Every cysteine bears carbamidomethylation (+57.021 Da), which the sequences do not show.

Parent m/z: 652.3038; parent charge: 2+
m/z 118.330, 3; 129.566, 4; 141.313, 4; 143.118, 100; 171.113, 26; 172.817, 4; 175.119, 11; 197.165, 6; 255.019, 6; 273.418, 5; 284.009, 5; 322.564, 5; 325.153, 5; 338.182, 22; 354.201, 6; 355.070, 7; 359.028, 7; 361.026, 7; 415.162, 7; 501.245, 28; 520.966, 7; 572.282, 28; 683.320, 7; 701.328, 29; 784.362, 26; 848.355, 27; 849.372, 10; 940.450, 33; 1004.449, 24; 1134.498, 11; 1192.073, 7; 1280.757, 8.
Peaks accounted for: 175.119 y1 +R, 338.182 y2 +Y, 501.245 y3 +Y, 572.282 y4 +A, 701.328 y5 +E, 848.355 y6 +M(ox), 1004.449 y8 +GV, 171.113 b2 +GI, 683.320 y5-H2O, 784.362 y6-CH4SO, 940.450 y8-CH4SO, 143.118 a2
Call: GIEGVM(ox)EAYYR [firm, 99%]
Calculated mass: 1302.5914 Da
Error: +1.2 ppm
Explained intensity: 74%
Measured neutral mass: 1302.593 Da
Order not shown by the fragments: G1-I2, G4-V5

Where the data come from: Species of origin: Homo sapiens. Fragmentation was carried out by HCD.